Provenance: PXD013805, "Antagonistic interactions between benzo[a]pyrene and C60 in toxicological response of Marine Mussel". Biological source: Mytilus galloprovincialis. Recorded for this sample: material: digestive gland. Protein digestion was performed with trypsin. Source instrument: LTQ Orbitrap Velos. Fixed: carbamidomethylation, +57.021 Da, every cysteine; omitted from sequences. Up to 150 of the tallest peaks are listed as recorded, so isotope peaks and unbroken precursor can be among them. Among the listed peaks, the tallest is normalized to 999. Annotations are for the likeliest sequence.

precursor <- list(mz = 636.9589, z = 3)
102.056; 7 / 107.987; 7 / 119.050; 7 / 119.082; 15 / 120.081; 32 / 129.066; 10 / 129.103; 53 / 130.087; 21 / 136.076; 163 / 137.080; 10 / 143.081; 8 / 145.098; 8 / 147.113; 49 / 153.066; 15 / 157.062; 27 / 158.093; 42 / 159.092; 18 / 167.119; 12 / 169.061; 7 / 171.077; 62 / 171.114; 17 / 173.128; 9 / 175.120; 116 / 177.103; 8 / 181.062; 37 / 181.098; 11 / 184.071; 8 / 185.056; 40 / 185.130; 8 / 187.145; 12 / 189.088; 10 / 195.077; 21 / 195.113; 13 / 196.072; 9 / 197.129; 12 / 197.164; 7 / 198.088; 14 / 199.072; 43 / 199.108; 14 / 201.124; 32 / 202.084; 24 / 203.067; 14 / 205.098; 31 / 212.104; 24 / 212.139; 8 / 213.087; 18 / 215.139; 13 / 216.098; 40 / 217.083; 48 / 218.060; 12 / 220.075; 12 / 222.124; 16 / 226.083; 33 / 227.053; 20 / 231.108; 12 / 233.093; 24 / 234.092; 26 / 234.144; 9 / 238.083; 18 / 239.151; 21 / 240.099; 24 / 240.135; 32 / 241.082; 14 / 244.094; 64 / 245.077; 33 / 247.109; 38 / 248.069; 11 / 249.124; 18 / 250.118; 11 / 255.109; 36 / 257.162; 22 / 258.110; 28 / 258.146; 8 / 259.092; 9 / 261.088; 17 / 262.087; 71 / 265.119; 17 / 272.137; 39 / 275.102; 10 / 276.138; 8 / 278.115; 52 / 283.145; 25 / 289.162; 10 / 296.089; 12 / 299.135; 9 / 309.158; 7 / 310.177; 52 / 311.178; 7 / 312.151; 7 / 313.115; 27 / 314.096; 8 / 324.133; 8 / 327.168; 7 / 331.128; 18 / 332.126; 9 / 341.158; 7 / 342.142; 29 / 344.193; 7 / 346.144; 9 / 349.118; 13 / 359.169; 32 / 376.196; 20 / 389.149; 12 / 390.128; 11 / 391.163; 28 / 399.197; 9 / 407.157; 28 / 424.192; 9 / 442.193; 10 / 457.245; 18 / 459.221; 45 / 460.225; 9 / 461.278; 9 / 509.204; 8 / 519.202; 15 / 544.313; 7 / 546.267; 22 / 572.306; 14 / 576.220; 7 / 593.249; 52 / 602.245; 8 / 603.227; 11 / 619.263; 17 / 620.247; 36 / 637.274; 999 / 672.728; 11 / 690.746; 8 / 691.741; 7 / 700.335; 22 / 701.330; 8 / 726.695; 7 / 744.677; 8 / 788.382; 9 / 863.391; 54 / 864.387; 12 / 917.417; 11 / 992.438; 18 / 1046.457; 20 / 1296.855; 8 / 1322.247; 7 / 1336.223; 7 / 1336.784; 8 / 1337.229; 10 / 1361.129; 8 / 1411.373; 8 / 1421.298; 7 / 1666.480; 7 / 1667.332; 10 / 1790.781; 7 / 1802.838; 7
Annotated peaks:
- imm E, 102.056
- b2-H2O++, 120.081
- y1-H2O, 129.103
- y1-NH3, 130.087
- imm Y, 136.076
- imm Y 13C, 137.080
- y1, 147.113
- b2-H2O, 239.151
- b2-NH3, 240.135
- b2, 257.162
- y2, 310.177
- y2 13C, 311.178
- QSD-H2O internal, 313.115
- b3-NH3, 327.168
- QSD internal, 331.128
- b3, 344.193
- EYN-H2O internal, 389.149
- NEF internal, 391.163
- EYN internal, 407.157
- b4-NH3, 442.193
- y3, 457.245
- b4, 459.221
- b4 13C, 460.225
- a5, 544.313
- b5, 572.306
- y5, 700.335
- b7, 788.382
- y6, 863.391
- y6 13C, 864.387
- b8, 917.417
- y7, 992.438
- b9, 1046.457
Match: KQSDITDEEYNEFYK
ID confidence: almost certain, 99%
Alternatives: -
Modified residues: none
Monoisotopic mass: 1907.8425 Da
Precursor mass error: +6.5 ppm
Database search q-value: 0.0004
Source protein: Heat shock protein 90kDa beta (MGAL_10B072105, A0A8B6BR27)
Taxon: Mytilus galloprovincialis
Precursor neutral mass: 1907.855 Da
Order not shown by the fragments: K1-Q2, T6-D7, N11-E12